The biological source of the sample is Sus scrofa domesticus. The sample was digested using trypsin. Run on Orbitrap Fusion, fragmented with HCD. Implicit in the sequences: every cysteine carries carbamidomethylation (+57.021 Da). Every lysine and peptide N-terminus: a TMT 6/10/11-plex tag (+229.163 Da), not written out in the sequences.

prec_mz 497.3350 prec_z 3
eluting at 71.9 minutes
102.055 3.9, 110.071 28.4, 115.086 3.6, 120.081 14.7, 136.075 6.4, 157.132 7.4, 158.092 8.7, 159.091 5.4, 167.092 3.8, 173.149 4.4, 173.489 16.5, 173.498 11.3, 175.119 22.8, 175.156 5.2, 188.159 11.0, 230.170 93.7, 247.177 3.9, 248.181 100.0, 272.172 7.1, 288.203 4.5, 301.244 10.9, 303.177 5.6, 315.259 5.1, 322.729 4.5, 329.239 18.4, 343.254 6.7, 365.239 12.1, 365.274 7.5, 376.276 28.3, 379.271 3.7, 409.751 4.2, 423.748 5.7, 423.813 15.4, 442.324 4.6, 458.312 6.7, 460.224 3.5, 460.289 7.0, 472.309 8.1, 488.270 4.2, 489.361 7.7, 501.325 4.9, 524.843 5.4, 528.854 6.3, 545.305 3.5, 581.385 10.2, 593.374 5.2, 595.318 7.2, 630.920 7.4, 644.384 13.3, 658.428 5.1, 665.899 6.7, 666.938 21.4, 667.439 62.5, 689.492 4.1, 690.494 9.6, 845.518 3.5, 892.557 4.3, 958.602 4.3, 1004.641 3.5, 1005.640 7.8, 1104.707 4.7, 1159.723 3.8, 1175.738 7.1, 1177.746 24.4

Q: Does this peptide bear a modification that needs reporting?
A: No, none.

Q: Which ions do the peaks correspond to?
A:
230.170: tag ion
301.244: a1
329.239: b1
376.276: y1
423.813: y3++
442.324: b2
489.361: y2
501.325: b5++
524.843: y5++
581.385: y6++
644.384: b4

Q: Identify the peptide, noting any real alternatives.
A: VLSDKLK
How sure: 99%

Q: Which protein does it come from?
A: Tropomyosin alpha-1 chain (TPM1, P42639), residues 227 to 233; it is shared, with other genes numbering 7.

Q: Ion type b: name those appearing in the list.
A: b1, b2, b4 and b5.

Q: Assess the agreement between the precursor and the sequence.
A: Using the theoretical m/z of 497.3355, one obtains an error of -1.1 ppm.

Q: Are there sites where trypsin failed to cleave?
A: Missed cleavage count: 1; located after K5.